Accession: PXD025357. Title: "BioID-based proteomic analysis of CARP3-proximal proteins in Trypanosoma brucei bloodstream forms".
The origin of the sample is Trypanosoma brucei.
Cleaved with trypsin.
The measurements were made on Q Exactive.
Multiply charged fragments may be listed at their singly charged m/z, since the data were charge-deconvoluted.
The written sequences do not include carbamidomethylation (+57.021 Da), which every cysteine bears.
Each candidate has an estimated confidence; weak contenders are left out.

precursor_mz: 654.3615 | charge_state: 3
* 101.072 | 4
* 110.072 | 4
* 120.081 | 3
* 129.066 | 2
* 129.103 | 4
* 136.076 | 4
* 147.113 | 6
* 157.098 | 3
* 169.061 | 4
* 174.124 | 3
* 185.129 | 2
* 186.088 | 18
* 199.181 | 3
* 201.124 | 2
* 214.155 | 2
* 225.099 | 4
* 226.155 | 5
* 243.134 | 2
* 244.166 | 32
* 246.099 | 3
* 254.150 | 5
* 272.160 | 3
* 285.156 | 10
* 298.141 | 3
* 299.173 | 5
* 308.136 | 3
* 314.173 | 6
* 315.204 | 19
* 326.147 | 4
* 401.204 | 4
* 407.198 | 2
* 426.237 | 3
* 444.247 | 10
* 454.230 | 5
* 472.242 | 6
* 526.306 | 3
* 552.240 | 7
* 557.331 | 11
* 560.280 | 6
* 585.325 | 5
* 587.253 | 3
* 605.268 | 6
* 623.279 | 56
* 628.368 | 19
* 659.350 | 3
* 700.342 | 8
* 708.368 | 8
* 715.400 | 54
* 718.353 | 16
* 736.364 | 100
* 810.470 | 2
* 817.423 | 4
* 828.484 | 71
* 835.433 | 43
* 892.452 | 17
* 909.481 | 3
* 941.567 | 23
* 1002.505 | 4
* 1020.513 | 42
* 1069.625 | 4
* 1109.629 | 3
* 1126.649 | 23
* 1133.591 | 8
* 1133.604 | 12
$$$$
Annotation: b7 736.364, y8 828.484, b6 623.279, y7 715.400, b8 835.433, b10 1020.513, y2 244.166, y11 1126.649, y9 941.567, y3 315.204, y6 628.368, int GQ 186.088, b9 892.452, b7-H2O 718.353, y5 557.331, int VGQ 285.156, y4 444.247, a7 708.368, b11 1133.591, b5 552.240, b6-H2O 605.268, y1 147.113, int EAL 314.173, y2-H2O 226.155, int LSA-H2O 254.150, int GQI 299.173, imm. Q 101.072, b8-H2O 817.423, imm. H 110.072, y1-H2O 129.103, b3 326.147, b2 225.099, y10 1069.625, int SALE 401.204, b10-H2O 1002.505, b3-H2O 308.136, y11-NH3 1109.629, int VG 157.098, int LSA 272.160, int PEA 298.141, y4-H2O 426.237, int AL 185.129, int LS 201.124, int LE 243.134, y8-H2O 810.470
Candidate: HSTPEALVGQILSALEAPK, probability 0.99
Modifications: none
Monoisotopic mass: 1960.0629 Da
Precursor error: -0.1 ppm
Explained intensity: 90%
Backbone bonds with an ion: 16 of 18
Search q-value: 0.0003
Protein's organism: Trypanosoma brucei
Measured neutral mass: 1960.063 Da
Order taken from the database: H1-S2, P4-E5